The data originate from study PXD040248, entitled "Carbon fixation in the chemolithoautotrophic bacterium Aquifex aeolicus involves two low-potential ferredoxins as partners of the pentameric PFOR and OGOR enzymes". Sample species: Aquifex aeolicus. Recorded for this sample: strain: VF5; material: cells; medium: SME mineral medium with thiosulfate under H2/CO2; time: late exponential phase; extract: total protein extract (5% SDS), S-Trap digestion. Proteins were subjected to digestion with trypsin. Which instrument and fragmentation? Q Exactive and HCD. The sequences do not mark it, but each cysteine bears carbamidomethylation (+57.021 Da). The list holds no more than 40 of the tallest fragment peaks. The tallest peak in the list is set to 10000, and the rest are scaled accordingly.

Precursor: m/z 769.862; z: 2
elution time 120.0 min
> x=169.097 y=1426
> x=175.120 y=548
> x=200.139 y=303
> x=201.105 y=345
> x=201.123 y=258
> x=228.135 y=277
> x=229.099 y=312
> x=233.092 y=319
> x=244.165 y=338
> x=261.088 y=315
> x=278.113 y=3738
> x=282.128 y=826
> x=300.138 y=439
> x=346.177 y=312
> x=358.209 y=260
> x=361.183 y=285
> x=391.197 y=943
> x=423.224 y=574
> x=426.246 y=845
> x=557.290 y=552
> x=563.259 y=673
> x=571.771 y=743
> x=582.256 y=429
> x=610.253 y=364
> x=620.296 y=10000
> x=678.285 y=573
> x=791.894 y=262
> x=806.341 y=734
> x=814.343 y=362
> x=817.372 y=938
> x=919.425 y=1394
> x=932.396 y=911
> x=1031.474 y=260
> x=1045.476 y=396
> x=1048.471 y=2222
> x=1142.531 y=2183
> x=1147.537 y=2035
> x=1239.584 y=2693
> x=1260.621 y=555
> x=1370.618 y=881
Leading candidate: APMPPIDMEMPPGR, probability 99%
Modified residues: none
Molecular formula: C66H107N17O19S3
Matched intensity: 61%
Bond coverage: 9 of 13
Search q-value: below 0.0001
From protein: Ferredoxin oxidoreductase alpha subunit (forA1, O67254)
Taxon: Aquifex aeolicus
Precursor neutral mass: 1537.709 Da
Residues the ladder does not order: A1-P2, M8-E9, P11-G13
Ions assigned:
> x=169.097 y=1426 b2+
> x=175.120 y=548 y1+
> x=200.139 y=303 ?
> x=201.105 y=345 int. PM-CO
> x=201.123 y=258 ?
> x=228.135 y=277 ?
> x=229.099 y=312 int. PM
> x=233.092 y=319 ?
> x=244.165 y=338 ?
> x=261.088 y=315 int. ME
> x=278.113 y=3738 ?
> x=282.128 y=826 b3-H2O+
> x=300.138 y=439 b3+
> x=346.177 y=312 ?
> x=358.209 y=260 ?
> x=361.183 y=285 ?
> x=391.197 y=943 ?
> x=423.224 y=574 int. PPID
> x=426.246 y=845 y4+
> x=557.290 y=552 y5+
> x=563.259 y=673 y10-NH3++
> x=571.771 y=743 y10++
> x=582.256 y=429 ?
> x=610.253 y=364 ?
> x=620.296 y=10000 y11++
> x=678.285 y=573 ?
> x=791.894 y=262 ?
> x=806.341 y=734 ?
> x=814.343 y=362 ?
> x=817.372 y=938 y7+
> x=919.425 y=1394 ?
> x=932.396 y=911 y8+
> x=1031.474 y=260 ?
> x=1045.476 y=396 y9+
> x=1048.471 y=2222 ?
> x=1142.531 y=2183 y10+
> x=1147.537 y=2035 ?
> x=1239.584 y=2693 y11+
> x=1260.621 y=555 ?
> x=1370.618 y=881 y12+